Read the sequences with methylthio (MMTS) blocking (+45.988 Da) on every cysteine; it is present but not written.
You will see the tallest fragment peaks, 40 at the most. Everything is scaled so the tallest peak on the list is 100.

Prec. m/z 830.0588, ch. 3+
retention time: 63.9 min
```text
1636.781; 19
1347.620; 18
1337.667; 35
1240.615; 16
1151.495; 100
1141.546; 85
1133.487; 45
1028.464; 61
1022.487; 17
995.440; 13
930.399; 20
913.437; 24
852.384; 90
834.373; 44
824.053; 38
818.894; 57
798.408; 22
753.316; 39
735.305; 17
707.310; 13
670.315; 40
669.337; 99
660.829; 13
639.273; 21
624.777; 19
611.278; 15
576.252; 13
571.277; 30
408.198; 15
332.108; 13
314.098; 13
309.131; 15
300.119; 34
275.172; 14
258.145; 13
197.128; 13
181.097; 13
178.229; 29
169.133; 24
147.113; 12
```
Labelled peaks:
m/z 147.113: y1
m/z 275.172: y2
m/z 670.315: y5
m/z 798.408: y6
m/z 913.437: y7
m/z 1028.464: y8
m/z 1141.546: y9
m/z 571.277: y9++
m/z 1240.615: y10
m/z 1337.667: y11
m/z 669.337: y11++
m/z 1636.781: y14
m/z 818.894: y14++
m/z 1022.487: y18++
m/z 332.108: b3
m/z 639.273: b6
m/z 753.316: b7
m/z 852.384: b8
m/z 1151.495: b11
m/z 576.252: b11++
m/z 624.777: b12++
m/z 1347.620: b13
m/z 258.145: y2-NH3
m/z 660.829: y11-NH3++
m/z 314.098: b3-H2O
m/z 735.305: b7-H2O
m/z 834.373: b8-H2O
m/z 1133.487: b11-H2O
m/z 611.278: a6
m/z 824.053: precursor-H2O+++
m/z 169.133: int(VP-CO)
m/z 197.128: int(VP)
m/z 300.119: int(PSD)
m/z 309.131: int(GHN)
m/z 408.198: int(GHNV)
Peptide call: EDSIGHNVPSDPVLDDKHEEQK
Assignment confidence: very high, 99%
Modified residues: none; Error: +1.3 ppm; Bond coverage: 14 of 21; From protein: Probable helicase senataxin (Setx, A2AKX3); Protein positions: 830-851; Order taken from the database: E1-S3, G5-H6, P9-D11, H18-E20

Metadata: The sample was taken from Mus musculus. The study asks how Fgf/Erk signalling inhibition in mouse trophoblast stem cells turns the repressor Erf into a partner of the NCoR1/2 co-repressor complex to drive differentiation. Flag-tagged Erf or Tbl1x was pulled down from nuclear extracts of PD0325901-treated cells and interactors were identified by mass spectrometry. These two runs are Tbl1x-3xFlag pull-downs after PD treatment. Sample conditions: strain: TSGFP trophoblast stem cell line; material: trophoblast stem cells; genotype: Tbl1x-3xFlag overexpression; treatment: PD0325901; dose: 3 µM; extract: anti-FLAG co-immunoprecipitation of nuclear extract, on-bead digest; method: Orbitrap Fusion Lumos. Digestion was done with trypsin. Peptide fragmentation: HCD.